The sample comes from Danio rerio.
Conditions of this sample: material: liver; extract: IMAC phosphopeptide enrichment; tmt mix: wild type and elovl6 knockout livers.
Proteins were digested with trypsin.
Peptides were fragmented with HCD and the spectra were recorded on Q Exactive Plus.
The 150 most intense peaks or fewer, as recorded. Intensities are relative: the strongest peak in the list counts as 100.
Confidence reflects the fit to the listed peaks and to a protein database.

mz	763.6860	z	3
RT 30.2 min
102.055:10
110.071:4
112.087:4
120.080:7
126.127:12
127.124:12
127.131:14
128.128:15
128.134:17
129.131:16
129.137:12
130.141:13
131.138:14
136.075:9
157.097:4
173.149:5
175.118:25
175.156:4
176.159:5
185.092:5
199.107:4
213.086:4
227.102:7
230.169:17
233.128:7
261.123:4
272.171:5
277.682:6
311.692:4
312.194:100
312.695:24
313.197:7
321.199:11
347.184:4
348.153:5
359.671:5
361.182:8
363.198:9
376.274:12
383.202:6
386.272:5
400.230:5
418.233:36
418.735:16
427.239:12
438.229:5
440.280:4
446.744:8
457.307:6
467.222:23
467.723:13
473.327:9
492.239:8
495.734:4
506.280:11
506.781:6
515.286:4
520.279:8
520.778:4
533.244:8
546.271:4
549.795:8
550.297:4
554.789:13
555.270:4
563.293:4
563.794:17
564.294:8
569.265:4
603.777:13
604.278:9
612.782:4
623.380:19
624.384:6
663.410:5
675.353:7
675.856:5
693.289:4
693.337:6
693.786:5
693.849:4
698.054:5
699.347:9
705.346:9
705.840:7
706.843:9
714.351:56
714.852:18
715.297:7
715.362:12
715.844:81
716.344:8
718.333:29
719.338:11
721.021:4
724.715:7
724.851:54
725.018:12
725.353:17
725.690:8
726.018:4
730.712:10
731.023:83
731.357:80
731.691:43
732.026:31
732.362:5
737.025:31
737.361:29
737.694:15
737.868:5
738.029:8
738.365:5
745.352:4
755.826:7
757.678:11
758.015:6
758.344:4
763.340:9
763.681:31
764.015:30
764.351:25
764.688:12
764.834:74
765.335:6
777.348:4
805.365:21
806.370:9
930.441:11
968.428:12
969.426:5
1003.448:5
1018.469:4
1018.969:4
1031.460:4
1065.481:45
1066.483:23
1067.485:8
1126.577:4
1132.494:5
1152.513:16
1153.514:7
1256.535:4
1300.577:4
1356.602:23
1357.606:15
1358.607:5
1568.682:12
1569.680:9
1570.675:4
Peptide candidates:
- [+229.1629]-RAPS[+79.9663]PDGFSPYSPEETSR | high
PTMs: a TMT 6/10/11-plex tag on the N-terminus and phosphorylation on S4 | Elemental formula: C93[13C]4H147N25[15N]O36P | Calculated monoisotopic mass: 2288.0313 Da | Mass error: +2.1 ppm
Peak labels:
- 175.118: y1
- 363.198: y3
- 492.239: y4
- 718.333: y6
- 359.671: y6 2+
- 805.365: y7
- 968.428: y8
- 1065.481: y9
- 533.244: y9 2+
- 1152.513: y10
- 1356.602: y12
- 1568.682: y14
- 386.272: b1
- 457.307: b2
- 277.682: b3 2+
- 361.182: b4 2+
- 467.222: b6 2+
- 495.734: b7 2+
- 569.265: b8 2+
- 612.782: b9 2+
- 440.280: b2-NH3
- 623.380: b4-H3PO4
- 312.194: b4-H3PO4 2+
- 418.233: b6-H3PO4 2+
- 446.744: b7-H3PO4 2+
- 520.279: b8-H3PO4 2+
- 1126.577: b9-H3PO4
- 563.794: b9-H3PO4 2+
- 603.777: b9-H2O 2+
- 693.849: b11-H3PO4 2+
- 777.348: b12-H2O 2+
- 731.023: precursor-H3PO4 3+
- 757.678: precursor-H2O 3+
- 763.681: precursor 3+
- 157.097: int(SP-CO)
- 185.092: int(SP)
- 199.107: int(PE-CO)
- 213.086: int(PD)
- 227.102: int(PE)
- 233.128: int(PY-CO)
- 261.123: int(PY)
- 348.153: int(SPY)
- 102.055: imm. E
- 112.087: imm. R-NH3
- 120.080: imm. F
- 136.075: imm. Y
- 230.169: intact tag
- 126.127: tag reporter
- 127.124: tag reporter
- 127.131: tag reporter
- 128.128: tag reporter
- 128.134: tag reporter
- 129.131: tag reporter
- 129.137: tag reporter
- 130.141: tag reporter
- 131.138: tag reporter
- 312.695: b4-H3PO4 2+ isotope
- 313.197: b4-H3PO4 2+ 2nd isotope
- 418.735: b6-H3PO4 2+ isotope
- 467.723: b6 2+ isotope
- 520.778: b8-H3PO4 2+ isotope
- 564.294: b9-H3PO4 2+ isotope
- 604.278: b9-H2O 2+ isotope
- 624.384: b4-H3PO4 isotope
- 719.338: y6 isotope
- 731.357: precursor-H3PO4 3+ isotope
- 731.691: precursor-H3PO4 3+ 2nd isotope
- 732.026: precursor-H3PO4 3+ 3rd isotope
- 758.015: precursor-H2O 3+ isotope
- 758.344: precursor-H2O 3+ 2nd isotope
- 764.015: precursor 3+ isotope
- 764.351: precursor 3+ 2nd isotope
- 764.688: precursor 3+ 3rd isotope
- 806.370: y7 isotope
- 969.426: y8 isotope
- 1066.483: y9 isotope
- 1067.485: y9 2nd isotope
- 1153.514: y10 isotope
- 1357.606: y12 isotope
- 1358.607: y12 2nd isotope
- 1569.680: y14 isotope
- 1570.675: y14 2nd isotope